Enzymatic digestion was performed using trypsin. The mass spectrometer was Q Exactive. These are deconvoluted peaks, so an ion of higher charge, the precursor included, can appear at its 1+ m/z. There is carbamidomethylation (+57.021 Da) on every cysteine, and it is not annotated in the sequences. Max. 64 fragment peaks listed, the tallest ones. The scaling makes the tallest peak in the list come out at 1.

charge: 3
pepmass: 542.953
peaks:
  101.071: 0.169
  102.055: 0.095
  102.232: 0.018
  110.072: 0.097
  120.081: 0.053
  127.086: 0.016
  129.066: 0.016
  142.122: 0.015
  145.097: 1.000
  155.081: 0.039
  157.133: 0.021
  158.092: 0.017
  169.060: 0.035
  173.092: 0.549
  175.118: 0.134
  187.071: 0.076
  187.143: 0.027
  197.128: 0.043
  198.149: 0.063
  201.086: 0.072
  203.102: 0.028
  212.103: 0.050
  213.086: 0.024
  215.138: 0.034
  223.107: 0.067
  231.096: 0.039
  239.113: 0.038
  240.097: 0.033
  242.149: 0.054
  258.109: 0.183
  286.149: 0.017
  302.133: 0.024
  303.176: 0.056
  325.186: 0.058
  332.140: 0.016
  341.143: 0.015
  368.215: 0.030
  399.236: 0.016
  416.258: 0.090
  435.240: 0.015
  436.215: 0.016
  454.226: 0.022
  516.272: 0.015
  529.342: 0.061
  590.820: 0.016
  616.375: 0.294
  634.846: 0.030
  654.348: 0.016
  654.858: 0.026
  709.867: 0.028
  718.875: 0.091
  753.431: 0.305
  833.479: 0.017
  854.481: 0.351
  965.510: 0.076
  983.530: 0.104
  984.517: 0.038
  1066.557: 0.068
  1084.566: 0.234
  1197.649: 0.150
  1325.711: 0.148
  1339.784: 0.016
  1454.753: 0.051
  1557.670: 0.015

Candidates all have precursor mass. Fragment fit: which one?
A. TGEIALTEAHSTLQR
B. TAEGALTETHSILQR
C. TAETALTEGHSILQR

B fits best. How many b and y ions match? 3 for A, 15 for B and 10 for C.

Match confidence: 0.99
Marked peaks:
| m/z | ion |
|---|---|
| 145.097 | a2 |
| 173.092 | b2 |
| 854.481 | y7 |
| 753.431 | y6 |
| 616.375 | y5 |
| 1084.566 | y9 |
| 258.109 | internal AEG |
| 101.071 | imm. Q |
| 1197.649 | y10 |
| 1325.711 | y12 |
| 175.118 | y1 |
| 983.530 | y8 |
| 110.072 | imm. H |
| 102.055 | imm. E |
| 718.875 | y13-H2O²⁺ |
| 416.258 | y3 |
| 965.510 | y8-H2O |
| 187.071 | internal EG |
| 201.086 | internal AE |
| 1066.557 | y9-H2O |
| 529.342 | y4 |
| 303.176 | y2 |
| 242.149 | internal LQ |
| 1454.753 | y13 |
| 197.128 | internal LT-H2O |
| 231.096 | internal TE |
| 155.081 | b2-H2O |
| 239.113 | internal TH |
| 169.060 | internal EG-H2O |
| 215.138 | internal LT |
| 240.097 | internal AEG-H2O |
| 368.215 | y6-H2O²⁺ |
| 634.846 | y11²⁺ |
| 203.102 | internal TE-CO |
| 187.143 | internal LT-CO |
| 302.133 | b3 |
| 213.086 | internal TE-H2O |
| 286.149 | y2-NH3 |
| 158.092 | y1-NH3 |
| 399.236 | y3-NH3 |
| 654.348 | y12-H2O²⁺ |
| 590.820 | y10-NH3²⁺ |
| 129.066 | internal GA |
| 341.143 | b4-H2O |